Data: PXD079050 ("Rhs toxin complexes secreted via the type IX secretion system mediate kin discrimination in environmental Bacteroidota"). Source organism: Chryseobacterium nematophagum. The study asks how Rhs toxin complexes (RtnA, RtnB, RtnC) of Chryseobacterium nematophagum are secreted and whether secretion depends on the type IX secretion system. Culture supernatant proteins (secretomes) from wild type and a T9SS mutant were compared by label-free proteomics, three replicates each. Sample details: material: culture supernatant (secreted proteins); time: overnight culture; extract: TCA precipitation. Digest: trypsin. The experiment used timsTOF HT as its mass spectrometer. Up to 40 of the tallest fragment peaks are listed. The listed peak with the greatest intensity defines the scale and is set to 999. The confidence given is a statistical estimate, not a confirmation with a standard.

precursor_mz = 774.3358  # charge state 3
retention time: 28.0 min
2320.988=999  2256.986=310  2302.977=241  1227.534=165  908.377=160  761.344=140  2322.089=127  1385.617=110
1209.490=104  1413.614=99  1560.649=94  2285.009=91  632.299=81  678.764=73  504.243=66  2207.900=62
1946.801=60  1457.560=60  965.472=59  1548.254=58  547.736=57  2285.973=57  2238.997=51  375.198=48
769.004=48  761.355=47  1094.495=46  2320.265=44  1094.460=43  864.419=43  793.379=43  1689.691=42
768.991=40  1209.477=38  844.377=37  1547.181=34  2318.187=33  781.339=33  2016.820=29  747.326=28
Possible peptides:
1) IGEVHEGAATM(+15.99)DWM(+15.99)EQEAER (secure)
Formula: C95H145N27O37S2
Theoretical neutral mass: 2319.9736 Da
Intensity explained: 67%
From protein: Elongation factor G (fusA, A0A3M7LG00)
Neutral mass: 2319.986 Da
Stretches of unproven order: G2-A8, A18-R20
Fragment annotation: 375.198 (y3+) | 504.243 (y4+) | 547.736 (y8++) | 632.299 (y5+) | 678.764 (y10++) | 761.344 (y6+) | 793.379 (b8+) | 844.377 (y7-CH4SO+) | 864.419 (b9+) | 908.377 (y7+) | 965.472 (b10+) | 1094.460 (y8+) | 1094.495 (b11-H2O+) | 1209.490 (y9+) | 1227.534 (b12+) | 1385.617 (a13+) | 1413.614 (b13+) | 1457.560 (y11+) | 1560.649 (b14+) | 1689.691 (b15+) | 1946.801 (b17+) | 2207.900 (y19+) | 2320.988 (precursor+)